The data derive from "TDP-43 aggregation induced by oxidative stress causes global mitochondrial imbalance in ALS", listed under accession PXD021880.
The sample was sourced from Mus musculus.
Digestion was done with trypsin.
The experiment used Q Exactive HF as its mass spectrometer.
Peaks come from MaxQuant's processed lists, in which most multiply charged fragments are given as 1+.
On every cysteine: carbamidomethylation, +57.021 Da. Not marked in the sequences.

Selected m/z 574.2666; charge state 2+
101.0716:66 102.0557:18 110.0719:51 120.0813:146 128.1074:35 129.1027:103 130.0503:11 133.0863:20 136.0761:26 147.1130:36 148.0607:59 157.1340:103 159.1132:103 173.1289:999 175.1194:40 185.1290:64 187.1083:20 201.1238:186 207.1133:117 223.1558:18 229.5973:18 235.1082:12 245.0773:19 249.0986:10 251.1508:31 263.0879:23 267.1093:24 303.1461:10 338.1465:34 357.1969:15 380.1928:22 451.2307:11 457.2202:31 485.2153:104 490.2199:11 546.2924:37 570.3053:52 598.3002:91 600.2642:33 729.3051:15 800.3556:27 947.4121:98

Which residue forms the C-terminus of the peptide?
Glutamate [E].

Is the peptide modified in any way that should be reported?
No modification to report.

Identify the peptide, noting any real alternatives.
  TVFAEHISDE: 99%

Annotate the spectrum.
y(1): 148.0607
y(2): 263.0879
y(5): 600.2642
y(6): 729.3051
y(8): 947.4121
b(2): 201.1238
y(1)-H2O: 130.0503
y(2)-H2O: 245.0773
a(2): 173.1289
int. HI-CO: 223.1558
int. EH-H2O: 249.0986
int. HI: 251.1508
int. EH: 267.1093
int. AEH: 338.1465
int. EHI: 380.1928
int. AEHI: 451.2307
int. FAEH: 485.2153
E immonium: 102.0557
H immonium: 110.0719
F immonium: 120.0813

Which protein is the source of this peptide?
Large ribosomal subunit protein uL3 (Rpl3, P27659), residues 104 to 113.

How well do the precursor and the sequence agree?
With a calculated m/z of 574.2669, the error comes to -0.6 ppm.

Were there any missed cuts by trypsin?
No, none.

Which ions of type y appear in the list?
y1, y2, y5, y6 and y8.